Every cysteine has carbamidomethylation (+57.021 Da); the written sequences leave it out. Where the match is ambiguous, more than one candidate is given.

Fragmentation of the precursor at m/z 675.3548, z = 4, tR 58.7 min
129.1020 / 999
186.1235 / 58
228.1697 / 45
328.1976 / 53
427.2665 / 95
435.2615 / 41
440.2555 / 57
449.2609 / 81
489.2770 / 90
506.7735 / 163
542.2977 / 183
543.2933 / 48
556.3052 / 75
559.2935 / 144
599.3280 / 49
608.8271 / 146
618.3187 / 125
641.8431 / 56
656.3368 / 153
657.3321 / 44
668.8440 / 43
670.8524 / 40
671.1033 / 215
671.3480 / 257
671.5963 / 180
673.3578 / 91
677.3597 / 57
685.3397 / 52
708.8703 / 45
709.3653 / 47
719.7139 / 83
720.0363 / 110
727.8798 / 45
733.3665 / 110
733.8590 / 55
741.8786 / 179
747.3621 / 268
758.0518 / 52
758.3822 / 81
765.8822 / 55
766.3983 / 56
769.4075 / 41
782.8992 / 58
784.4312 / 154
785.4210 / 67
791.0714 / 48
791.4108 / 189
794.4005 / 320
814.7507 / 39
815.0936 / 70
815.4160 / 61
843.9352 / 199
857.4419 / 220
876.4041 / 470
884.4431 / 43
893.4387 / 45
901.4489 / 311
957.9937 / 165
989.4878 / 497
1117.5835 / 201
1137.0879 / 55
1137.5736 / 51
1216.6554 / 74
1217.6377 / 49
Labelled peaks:
489.2770 y4
618.3187 y5 +E
747.3621 y6 +E
876.4041 y7 +E
989.4878 y8 +L
1117.5835 y9 +K
559.2935 y9(2+)
1216.6554 y10 +V
608.8271 y10(2+)
673.3578 y11(2+) +E
708.8703 y12(2+) +A
765.8822 y13(2+) +N
794.4005 y14(2+) +G
843.9352 y15(2+) +V
901.4489 y16(2+) +D
957.9937 y17(2+) +L
719.7139 y20(3+) +GGK
758.0518 y21(3+) +D
791.0714 y22(3+) +V
814.7507 y23(3+) +A
857.4419 y25(3+) +GA
186.1235 b2 +KG
328.1976 b4 +AA
427.2665 b5 +V
542.2977 b6 +D
656.3368 b8 +GG
784.4312 b9 +K
449.2609 b10(2+) +L
506.7735 b11(2+) +D
556.3052 b12(2+) +V
641.8431 b14(2+) +GN
677.3597 b15(2+) +A
741.8786 b16(2+) +E
791.4108 b17(2+) +V
440.2555 b10-H2O(2+)
668.8440 b15-NH3(2+)
733.3665 b16-NH3(2+)
782.8992 b17-NH3(2+)
670.8524 precursor-H2O(4+)
671.1033 precursor-NH3(4+)
228.1697 int(VK)
671.3480 precursor-NH3(4+) isotope
671.5963 precursor-NH3(4+) 2nd isotope
758.3822 y21(3+) isotope
ID: KGAAVDGGKLDVGNAEVKLEEENRSL (prob. 0.99)
Modified residues: none | Monoisotopic mass: 2697.3933 Da | Precursor mass error: -1.2 ppm | Intensity explained: 75% | Backbone bonds with an ion: 21 of 25 | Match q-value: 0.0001 | Taxon: Homo sapiens | Observed mass: 2697.390 Da

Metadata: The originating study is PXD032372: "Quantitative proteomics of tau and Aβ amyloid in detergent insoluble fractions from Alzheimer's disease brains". The sample analysed here came from Homo sapiens. Recorded for this sample: material: frontal cortex; clinical group: Alzheimer's disease. The enzyme used for digestion was Lys-N. The spectra come from Orbitrap Eclipse, and fragmentation was by HCD.